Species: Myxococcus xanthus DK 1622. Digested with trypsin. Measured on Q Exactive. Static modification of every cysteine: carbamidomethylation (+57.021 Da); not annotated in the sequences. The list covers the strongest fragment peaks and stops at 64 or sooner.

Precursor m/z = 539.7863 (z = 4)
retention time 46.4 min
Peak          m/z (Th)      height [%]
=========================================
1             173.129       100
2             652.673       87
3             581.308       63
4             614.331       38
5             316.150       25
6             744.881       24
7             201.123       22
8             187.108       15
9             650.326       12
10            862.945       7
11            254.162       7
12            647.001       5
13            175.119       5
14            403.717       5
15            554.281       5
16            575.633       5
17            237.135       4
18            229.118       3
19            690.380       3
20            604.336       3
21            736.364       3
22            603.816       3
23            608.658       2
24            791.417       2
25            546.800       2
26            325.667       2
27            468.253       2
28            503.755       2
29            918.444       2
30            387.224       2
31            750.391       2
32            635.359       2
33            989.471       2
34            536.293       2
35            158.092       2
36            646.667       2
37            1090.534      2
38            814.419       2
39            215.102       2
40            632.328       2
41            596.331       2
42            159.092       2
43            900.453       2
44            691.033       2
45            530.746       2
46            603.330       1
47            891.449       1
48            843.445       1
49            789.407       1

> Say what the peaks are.
y1-NH3 at 158.092 | a2 at 173.129 | y1 at 175.119 | int. DV-CO at 187.108 | b2 at 201.123 | int. DV at 215.102 | int. LD at 229.118 | int. PR at 254.162 | b3 at 316.150 | y6²⁺ at 325.667 | y7²⁺ at 403.717 | y9²⁺ at 503.755 | int. PRPGQ at 536.293 | y10²⁺ at 554.281 | y16³⁺ at 581.308 | y11²⁺ at 603.816 | y17³⁺ at 614.331 | int. PRPGQV at 635.359 | y6 at 650.326 | y18³⁺ at 652.673 | y14-NH3²⁺ at 736.364 | y14²⁺ at 744.881 | y7-NH3 at 789.407 | y15-NH3²⁺ at 814.419 | y16-NH3²⁺ at 862.945 | y8-NH3 at 918.444 | y10-NH3 at 1090.534

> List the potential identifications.
SLDVPRPGQVTAERPSFSGR (prob. 99%)